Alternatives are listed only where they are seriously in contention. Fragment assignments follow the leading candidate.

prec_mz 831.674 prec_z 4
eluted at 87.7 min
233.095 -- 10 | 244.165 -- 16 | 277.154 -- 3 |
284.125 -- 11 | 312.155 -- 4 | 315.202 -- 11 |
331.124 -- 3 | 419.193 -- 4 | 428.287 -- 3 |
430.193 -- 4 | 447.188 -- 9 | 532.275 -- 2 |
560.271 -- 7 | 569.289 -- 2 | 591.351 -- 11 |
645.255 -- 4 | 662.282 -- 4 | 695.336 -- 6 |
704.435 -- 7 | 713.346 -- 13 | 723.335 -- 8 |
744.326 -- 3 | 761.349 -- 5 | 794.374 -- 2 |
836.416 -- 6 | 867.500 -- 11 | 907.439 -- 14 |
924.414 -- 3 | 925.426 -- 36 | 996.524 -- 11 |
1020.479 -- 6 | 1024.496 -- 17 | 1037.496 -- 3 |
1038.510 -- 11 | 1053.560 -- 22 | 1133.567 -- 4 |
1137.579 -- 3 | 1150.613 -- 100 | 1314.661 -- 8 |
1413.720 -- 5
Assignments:
ion	m/z
b_2	233.095
y_2	244.165
internal YL	277.154
internal PGE	284.125
internal PDV	312.155
y_3	315.202
internal SNE	331.124
b_4	419.193
y_4	428.287
internal VSNE	430.193
internal PGEY	447.188
internal PGEYI	560.271
internal PLKDD	569.289
y_5	591.351
b_6-NH3	645.255
b_6	662.282
y_6	704.435
internal PGEYIY	723.335
b_7-NH3	744.326
b_7	761.349
y_7	867.500
b_8	924.414
b_9-NH3	1020.479
b_9	1037.496
y_9	1053.560
y_10	1150.613
Peptide: TMVSNEVYLLPLKDDGSPDVPGEYIYIAPK
Confidence: 99%
PTMs: none
Elemental formula: C152H235N33O48S
Calculated mass: 3322.6683 Da
Explained intensity: 67%
Protein match: Glycogen debranching enzyme (SMACR_01428, A0A8S8ZXT7)
Protein positions: 5-34

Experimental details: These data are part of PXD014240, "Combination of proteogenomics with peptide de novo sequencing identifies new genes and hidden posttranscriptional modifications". The analysed material came from Sordaria macrospora. Sample details: strain: R19027 (wild type); genotype: wild type; genome: PRJNA391581; material: mycelium; time: 7 days; medium: BMM liquid medium; method: trypsin digestion, pH 8. Peptides were generated by digestion with trypsin.